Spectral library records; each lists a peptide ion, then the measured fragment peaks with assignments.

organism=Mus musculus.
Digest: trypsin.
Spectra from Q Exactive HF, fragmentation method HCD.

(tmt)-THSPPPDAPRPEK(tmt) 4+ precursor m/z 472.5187
120.081  8
157.097  12 (int(SP-CO))
167.118  9
173.150  15
175.119  23
175.156  7
176.160  14
179.093  7
185.092  12 (int(SP))
198.632  7
212.140  7
213.087  22 (int(PD))
213.424  29
213.431  13
220.645  59
230.170  100 (whole tag)
234.642  34 (b2++)
237.135  17
247.197  9
248.181  91
248.187  9
255.156  7
269.153  17 (b3-H2O++)
278.158  12 (b3++)
284.124  7 (int(PDA))
287.192  12
301.427  15
303.223  17 (a1)
303.682  40
310.140  14 (int(PPD))
313.207  15
325.198  10 (int(APR))
326.685  8 (b4++)
330.234  10
331.218  61 (b1)
334.877  21
350.194  14
359.213  11
376.275  44 (y1)
381.177  9 (int(PPDA))
394.881  37
428.265  7 (y5++)
440.282  25 (a2)
463.785  66 (y6++)
468.277  59 (b2)
521.299  10 (y7++)
525.299  25
527.314  19 (a3)
537.298  34 (b3-H2O)
555.309  32 (b3)
569.825  47 (y8++)
602.372  62 (y3)
618.352  38 (y9++)
768.438  8
769.437  11
771.445  9
772.444  17
838.498  7 (y5-NH3)
980.516  7
981.516  9
984.525  10
1078.568  10
1081.578  9
1138.644  8 (y8)
Certainty: very high

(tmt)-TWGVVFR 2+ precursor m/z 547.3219
120.081  75 (Imm-F)
136.076  29
157.108  5 (y1-H2O)
158.092  30 (y1-NH3)
159.092  30 (Imm-W)
173.150  8
175.119  100 (y1)
176.160  9
186.153  9
188.160  17
190.098  27
219.149  13 (int(VF-CO))
226.108  3
230.170  82 (whole tag)
230.177  8
244.108  26 (int(WG))
247.144  7 (int(VF))
248.181  36
248.187  3
256.166  9 (int(GVV))
259.197  5
260.139  4
287.192  6
288.134  5
288.203  5
298.155  4
301.426  17
303.223  15 (a1)
305.161  37 (y2-NH3)
322.187  11 (y2)
331.217  26 (b1)
343.176  21 (int(WGV))
345.155  8
349.244  6
355.165  4
369.155  4
376.275  10
377.239  8
404.229  10 (y3-NH3)
421.255  7 (y3)
442.244  5 (int(WGVV))
489.302  5 (a2)
497.252  2
498.253  4
517.298  13 (b2)
520.324  4 (y4)
530.292  5
574.319  80 (b3)
575.301  19
577.345  17 (y5)
629.360  3
639.302  11
645.393  39 (a4)
673.387  68 (b4)
724.949  4
744.461  7 (a5)
746.397  5 (y6-NH3)
763.425  17 (y6)
772.456  17 (b5)
864.472  6
918.486  4
935.510  34
936.510  35
939.520  13
Certainty: very high